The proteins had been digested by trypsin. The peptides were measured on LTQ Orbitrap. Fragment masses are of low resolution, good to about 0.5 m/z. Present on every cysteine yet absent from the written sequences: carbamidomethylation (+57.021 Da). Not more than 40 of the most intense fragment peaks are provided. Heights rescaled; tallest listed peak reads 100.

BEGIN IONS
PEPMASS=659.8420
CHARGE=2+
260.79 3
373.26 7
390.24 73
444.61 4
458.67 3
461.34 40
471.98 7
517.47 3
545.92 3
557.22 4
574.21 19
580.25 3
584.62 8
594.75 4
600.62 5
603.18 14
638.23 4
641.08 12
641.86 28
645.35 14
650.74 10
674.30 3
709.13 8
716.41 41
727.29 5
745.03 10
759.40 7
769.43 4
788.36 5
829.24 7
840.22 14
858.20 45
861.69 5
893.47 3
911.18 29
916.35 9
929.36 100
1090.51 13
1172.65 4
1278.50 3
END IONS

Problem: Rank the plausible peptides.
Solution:
* DISSSIAAIANEK (99%)

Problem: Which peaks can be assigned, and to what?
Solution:
y3: 390.24
y9++: 458.67
y4: 461.34
b5-H2O: 471.98
y11++: 545.92
y5-NH3: 557.22
y5: 574.21
b6: 603.18
y6: 645.35
precursor-H2O++: 650.74
b7: 674.30
y7: 716.41
b8-H2O: 727.29
b8: 745.03
y8: 829.24
b9-H2O: 840.22
b9: 858.20
b10-H2O: 911.18
y9: 916.35
b10: 929.36
y11: 1090.51
b12: 1172.65

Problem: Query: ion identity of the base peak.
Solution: m/z 929.36, ion b10, the first 10 residues (DISSSIAAIA), charge 1+.

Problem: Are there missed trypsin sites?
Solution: Missed sites: 0.